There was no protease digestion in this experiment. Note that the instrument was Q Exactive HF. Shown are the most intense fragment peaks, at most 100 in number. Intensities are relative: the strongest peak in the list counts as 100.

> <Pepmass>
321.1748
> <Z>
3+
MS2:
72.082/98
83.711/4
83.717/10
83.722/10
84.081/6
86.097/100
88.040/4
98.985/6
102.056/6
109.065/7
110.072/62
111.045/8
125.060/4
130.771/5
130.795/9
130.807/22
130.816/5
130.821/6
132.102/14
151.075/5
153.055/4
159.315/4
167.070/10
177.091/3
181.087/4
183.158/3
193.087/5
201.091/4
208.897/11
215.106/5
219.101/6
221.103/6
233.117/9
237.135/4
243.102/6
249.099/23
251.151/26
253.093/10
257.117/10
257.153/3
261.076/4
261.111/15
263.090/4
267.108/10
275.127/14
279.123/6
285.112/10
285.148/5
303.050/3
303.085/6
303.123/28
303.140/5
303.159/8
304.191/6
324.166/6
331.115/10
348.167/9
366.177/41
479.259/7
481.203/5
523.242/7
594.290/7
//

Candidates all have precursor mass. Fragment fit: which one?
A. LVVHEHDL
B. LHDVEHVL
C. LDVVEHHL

Chosen: B (LHDVEHVL). Compare the matched b and y ions: 2 for A, 4 for B and 1 for C.

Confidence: 0.90
Assigned peaks: y1 (132.102); b2 (251.151); b3 (366.177); b5 (594.290); y4-H2O (479.259); b3-H2O (348.167); int HV (237.135); int EH-H2O (249.099); int HD (253.093); int EH (267.108); int HDVE (481.203); imm(V) (72.082); imm(L/I) (86.097); imm(D) (88.040); imm(E) (102.056); imm(H) (110.072)